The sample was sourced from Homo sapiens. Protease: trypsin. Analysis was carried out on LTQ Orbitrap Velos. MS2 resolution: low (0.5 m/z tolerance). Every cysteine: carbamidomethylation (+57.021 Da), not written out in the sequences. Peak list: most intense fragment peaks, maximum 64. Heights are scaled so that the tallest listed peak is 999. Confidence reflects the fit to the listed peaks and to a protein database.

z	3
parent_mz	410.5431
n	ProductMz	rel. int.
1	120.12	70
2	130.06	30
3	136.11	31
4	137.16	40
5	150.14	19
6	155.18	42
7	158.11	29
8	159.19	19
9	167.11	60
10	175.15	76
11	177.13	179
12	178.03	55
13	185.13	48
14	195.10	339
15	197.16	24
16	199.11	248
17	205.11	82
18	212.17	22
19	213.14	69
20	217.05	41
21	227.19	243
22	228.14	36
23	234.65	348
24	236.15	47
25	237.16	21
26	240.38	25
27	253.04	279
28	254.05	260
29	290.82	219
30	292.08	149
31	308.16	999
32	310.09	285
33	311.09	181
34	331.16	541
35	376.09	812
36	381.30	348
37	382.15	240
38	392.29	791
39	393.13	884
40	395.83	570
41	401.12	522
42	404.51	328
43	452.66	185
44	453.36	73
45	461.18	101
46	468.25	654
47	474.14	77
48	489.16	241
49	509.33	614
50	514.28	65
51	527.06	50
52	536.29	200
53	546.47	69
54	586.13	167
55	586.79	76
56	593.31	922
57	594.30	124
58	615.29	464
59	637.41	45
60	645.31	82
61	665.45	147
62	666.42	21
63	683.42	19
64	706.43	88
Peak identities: 195.10 b2; 310.09 b3; 199.11 b4 2+; 468.25 b5; 234.65 b5 2+; 177.13 b2-H2O; 292.08 b3-H2O; 167.11 a2; 308.16 b6 2+ or y5 2+; 461.18 y8 2+ or y4-NH3; 615.29 b6 or y5; 404.51 precursor-H2O 3+
Candidate: HGDSAM(ox)HLALR(+6)
Confidence in the match: more likely than not, 80%
Neutral mass: 1228.607 Da